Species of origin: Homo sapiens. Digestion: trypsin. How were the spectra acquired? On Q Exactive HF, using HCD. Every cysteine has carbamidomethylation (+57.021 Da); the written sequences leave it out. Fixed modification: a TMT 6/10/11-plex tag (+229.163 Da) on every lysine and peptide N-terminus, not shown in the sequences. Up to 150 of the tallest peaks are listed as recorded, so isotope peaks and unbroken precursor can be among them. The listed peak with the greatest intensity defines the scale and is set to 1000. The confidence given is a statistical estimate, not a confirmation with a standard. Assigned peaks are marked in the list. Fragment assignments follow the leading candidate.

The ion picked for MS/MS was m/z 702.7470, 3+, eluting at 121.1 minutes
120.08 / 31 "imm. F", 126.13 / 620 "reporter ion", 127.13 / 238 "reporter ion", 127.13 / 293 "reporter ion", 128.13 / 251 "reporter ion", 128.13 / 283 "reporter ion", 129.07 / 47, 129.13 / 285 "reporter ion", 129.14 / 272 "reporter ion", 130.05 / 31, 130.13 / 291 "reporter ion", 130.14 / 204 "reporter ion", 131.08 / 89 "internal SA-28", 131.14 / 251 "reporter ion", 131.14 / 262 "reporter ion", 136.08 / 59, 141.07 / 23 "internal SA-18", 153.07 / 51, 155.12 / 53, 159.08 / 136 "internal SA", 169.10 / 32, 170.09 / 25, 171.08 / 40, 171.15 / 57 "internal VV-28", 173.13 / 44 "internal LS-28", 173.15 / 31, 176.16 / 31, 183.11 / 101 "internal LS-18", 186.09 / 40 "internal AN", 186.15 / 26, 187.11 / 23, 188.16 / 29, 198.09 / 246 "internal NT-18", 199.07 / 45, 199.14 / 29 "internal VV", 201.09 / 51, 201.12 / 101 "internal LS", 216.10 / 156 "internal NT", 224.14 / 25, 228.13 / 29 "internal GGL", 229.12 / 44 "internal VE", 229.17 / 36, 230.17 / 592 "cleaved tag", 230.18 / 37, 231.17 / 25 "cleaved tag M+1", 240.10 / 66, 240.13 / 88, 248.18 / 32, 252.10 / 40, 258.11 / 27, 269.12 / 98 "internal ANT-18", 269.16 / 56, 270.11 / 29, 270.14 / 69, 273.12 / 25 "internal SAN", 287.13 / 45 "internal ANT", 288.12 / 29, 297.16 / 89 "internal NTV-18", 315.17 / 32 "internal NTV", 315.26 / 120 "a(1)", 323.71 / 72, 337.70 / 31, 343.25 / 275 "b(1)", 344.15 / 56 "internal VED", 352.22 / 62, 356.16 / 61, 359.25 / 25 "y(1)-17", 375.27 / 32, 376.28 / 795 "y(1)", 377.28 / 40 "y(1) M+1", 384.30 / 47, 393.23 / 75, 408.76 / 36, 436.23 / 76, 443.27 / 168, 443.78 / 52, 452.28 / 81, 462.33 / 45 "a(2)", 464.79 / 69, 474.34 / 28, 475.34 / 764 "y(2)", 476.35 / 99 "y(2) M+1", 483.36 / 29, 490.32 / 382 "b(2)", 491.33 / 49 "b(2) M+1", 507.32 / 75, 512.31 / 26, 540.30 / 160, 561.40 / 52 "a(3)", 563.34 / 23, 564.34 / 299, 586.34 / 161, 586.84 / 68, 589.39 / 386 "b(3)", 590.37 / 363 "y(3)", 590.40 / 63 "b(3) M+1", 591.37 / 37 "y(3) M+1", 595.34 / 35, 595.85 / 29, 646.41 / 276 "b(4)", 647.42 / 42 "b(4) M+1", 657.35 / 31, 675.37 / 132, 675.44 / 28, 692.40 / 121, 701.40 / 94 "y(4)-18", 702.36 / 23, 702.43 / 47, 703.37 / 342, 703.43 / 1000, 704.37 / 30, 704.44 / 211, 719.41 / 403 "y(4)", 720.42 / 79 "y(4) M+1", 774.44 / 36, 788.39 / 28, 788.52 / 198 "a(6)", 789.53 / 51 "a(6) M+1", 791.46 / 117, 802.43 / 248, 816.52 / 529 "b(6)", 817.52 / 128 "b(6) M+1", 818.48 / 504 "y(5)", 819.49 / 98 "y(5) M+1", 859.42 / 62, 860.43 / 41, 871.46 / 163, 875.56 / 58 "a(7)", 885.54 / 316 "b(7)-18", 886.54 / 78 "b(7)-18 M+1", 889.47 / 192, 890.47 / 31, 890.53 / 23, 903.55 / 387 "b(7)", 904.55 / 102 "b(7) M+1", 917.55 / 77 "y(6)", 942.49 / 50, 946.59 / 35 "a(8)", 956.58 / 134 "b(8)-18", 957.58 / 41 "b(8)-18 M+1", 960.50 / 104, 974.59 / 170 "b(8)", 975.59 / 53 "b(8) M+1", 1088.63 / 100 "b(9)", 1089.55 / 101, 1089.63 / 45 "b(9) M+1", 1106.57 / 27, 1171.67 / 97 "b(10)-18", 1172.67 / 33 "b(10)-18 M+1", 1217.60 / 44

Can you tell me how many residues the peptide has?
16 amino acid residues.

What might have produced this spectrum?
IFVGGLSANTVVEDVK, 0.99
Probable second peptide in the scan: YFYVSAEQVVQGMK, charge 3, m/z 703.05; its peaks: 507.32 y(2) | 540.30 b(2) | 564.34 y(3) | 692.40 y(4) | 703.37 b(3) | 791.46 y(5) | 802.43 b(4) | 889.47 b(5) | 890.53 y(6) | 960.50 b(6) | 1089.55 b(7) | 1217.60 b(8)